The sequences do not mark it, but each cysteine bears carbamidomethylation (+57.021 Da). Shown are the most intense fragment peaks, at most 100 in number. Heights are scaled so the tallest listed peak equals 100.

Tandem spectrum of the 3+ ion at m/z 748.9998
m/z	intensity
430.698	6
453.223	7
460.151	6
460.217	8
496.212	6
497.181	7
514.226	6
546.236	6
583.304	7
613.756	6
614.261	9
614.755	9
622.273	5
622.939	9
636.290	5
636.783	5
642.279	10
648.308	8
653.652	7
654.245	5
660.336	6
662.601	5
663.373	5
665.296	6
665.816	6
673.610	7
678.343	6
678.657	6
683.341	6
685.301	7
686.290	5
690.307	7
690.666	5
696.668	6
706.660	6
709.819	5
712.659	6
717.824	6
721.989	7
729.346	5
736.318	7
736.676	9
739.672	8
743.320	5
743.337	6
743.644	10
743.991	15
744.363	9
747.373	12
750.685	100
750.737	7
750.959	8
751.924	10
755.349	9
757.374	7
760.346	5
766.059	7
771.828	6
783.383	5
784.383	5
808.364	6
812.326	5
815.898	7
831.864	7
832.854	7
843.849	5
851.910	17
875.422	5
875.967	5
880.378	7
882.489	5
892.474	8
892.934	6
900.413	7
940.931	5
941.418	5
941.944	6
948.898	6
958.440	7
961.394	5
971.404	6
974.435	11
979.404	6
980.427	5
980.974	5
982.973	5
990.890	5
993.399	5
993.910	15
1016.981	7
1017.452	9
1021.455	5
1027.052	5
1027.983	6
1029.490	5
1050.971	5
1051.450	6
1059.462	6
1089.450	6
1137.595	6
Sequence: RTSDVTNTSGHDFEDYCLK
Reliability: 90%
Theoretical neutral mass: 2243.9753 Da | Intensity explained: 13% | Cleavages seen: 12 of 18 | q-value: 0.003 | Observed mass: 2243.978 Da | Specificity: one end was not made by the enzyme | Residues whose order the peaks leave open: R1-D4, E14-D15, Y16-C17, L18-K19
Identified fragments: 460.217: b4; 613.756: y9 2+; 614.261: y9 2+ 13C; 636.290: b12 2+; 642.279: y10 2+; 660.336: b6; 709.819: b13 2+; 736.318: y12 2+; 743.320: parent-NH3 3+; 831.864: b15 2+; 843.849: y14 2+; 875.422: b8; 974.435: y7; 993.399: b17 2+; 1089.450: y8

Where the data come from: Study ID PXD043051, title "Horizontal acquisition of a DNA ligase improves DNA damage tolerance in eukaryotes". Taxon: Adineta vaga. The sample: material: whole animal soluble protein extract. The digest was prepared with trypsin. MS used: timsTOF Pro.